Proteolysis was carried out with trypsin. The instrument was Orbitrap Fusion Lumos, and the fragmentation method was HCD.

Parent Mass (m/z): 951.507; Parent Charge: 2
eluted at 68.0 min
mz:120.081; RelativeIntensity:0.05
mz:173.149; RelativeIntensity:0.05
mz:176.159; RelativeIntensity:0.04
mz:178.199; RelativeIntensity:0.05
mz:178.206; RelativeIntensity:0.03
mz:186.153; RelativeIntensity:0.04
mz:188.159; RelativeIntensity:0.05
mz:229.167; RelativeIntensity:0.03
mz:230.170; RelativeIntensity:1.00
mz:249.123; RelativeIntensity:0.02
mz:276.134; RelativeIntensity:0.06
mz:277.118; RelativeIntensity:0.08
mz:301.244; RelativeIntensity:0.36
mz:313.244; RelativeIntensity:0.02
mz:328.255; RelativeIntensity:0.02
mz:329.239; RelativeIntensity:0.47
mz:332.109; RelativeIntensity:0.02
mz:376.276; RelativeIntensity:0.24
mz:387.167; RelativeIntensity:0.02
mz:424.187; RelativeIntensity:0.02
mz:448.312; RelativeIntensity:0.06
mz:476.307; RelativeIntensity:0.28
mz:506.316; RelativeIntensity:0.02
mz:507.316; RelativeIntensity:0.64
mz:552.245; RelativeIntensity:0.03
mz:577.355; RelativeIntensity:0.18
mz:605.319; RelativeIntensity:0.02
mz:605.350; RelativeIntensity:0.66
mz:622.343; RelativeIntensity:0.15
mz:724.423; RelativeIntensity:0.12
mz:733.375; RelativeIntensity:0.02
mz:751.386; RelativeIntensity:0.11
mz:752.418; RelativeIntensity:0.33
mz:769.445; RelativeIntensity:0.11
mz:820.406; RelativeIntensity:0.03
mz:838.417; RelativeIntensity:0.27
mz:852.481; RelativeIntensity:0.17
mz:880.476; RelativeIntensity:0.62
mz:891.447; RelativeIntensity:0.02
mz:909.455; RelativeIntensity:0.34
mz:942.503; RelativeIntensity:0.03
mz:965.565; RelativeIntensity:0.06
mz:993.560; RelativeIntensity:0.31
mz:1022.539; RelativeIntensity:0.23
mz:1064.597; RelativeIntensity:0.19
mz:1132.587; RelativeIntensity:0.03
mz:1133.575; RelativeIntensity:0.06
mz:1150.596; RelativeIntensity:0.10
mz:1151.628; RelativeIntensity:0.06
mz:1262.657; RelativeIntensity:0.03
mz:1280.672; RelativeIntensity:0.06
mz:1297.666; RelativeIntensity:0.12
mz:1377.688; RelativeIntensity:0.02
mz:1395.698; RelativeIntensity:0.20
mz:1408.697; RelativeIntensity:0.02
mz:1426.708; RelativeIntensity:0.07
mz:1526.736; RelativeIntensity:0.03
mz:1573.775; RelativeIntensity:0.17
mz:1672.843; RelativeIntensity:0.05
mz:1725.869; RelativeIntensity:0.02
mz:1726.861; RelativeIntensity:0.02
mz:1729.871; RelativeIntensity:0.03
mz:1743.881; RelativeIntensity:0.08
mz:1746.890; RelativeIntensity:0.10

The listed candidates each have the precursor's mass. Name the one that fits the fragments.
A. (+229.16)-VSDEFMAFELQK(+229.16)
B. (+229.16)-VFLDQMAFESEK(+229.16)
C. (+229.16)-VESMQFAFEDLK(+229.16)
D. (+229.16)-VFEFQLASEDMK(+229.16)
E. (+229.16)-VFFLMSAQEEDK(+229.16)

D = (+229.16)-VFEFQLASEDMK(+229.16). Matched b and y ions: 4 for A, 6 for B, 4 for C, 22 for D and 6 for E.

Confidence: near certain, 99%
Fragment ions: 120.08 is imm. F, 230.17 is intact tag, 249.12 is internal FE-CO, 276.13 is internal FQ, 277.12 is internal FE, 301.24 is a1, 329.24 is b1, 332.11 is internal SED, 376.28 is y1, 424.19 is internal FEF, 448.31 is a2, 476.31 is b2, 507.32 is y2, 552.25 is internal FEFQ, 577.36 is a3, 605.32 is y3-NH3, 605.35 is b3, 622.34 is y3, 724.42 is a4, 733.38 is y4-H2O, 751.39 is y4, 752.42 is b4, 820.41 is y5-H2O, 838.42 is y5, 852.48 is a5, 880.48 is b5, 891.45 is y6-H2O, 909.46 is y6, 942.50 is prec-H2O++, 965.57 is a6, 993.56 is b6, 1022.54 is y7, 1064.60 is b7, 1132.59 is y8-H2O, 1133.58 is y8-NH3, 1150.60 is y8, 1151.63 is b8, 1262.66 is b9-H2O, 1280.67 is b9, 1297.67 is y9, 1377.69 is b10-H2O, 1395.70 is b10, 1408.70 is y10-H2O, 1426.71 is y10, 1526.74 is b11, 1573.78 is y11